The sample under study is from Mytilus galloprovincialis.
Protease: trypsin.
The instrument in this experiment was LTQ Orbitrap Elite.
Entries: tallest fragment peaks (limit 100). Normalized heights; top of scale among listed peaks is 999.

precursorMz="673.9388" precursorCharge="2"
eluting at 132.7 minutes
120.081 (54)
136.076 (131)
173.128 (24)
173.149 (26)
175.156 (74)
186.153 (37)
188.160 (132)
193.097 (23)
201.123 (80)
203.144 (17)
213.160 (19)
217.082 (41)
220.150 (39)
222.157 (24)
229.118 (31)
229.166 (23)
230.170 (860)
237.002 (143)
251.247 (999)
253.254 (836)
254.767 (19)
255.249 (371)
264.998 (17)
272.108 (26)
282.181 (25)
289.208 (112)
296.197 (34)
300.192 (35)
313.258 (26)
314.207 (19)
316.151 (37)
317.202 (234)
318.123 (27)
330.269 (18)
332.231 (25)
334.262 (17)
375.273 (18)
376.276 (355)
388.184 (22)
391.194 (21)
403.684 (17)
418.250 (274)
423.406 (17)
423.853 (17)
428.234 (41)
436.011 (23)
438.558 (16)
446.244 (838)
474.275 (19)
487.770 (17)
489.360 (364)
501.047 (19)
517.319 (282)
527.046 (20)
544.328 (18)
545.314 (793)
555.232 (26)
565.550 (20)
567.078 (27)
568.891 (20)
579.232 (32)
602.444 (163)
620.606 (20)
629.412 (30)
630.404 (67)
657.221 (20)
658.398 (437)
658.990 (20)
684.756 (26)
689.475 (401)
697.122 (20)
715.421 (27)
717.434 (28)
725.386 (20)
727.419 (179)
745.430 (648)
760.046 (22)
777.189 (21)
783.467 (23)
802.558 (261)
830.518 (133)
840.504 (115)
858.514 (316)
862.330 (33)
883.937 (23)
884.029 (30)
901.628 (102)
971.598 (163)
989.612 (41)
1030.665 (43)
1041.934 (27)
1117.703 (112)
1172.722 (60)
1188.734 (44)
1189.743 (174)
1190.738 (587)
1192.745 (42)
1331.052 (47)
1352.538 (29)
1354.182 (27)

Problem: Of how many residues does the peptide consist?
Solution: Length: 8 residues.

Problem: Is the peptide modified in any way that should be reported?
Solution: Yes, the following: a TMT 6/10/11-plex tag on the N-terminus and a TMT 6/10/11-plex tag on K8.

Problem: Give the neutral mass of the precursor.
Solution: It is 1345.863 Da, since (m/z − 1.00728) × 2 gives that value.

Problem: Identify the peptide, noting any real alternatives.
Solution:
#1 (tmt)-SDLLSLLK(tmt) (confidence 99%)

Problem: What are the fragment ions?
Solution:
- 230.170: intact tag
- 289.208: a1
- 296.197: int LLS-H2O
- 314.207: int LLS
- 317.202: b1
- 376.276: y1
- 489.360: y2
- 517.319: a3
- 545.314: b3
- 602.444: y3
- 630.404: a4
- 658.398: b4
- 689.475: y4
- 717.434: a5
- 727.419: b5-H2O
- 745.430: b5
- 802.558: y5
- 830.518: a6
- 840.504: b6-H2O
- 858.514: b6
- 971.598: b7
- 1030.665: y7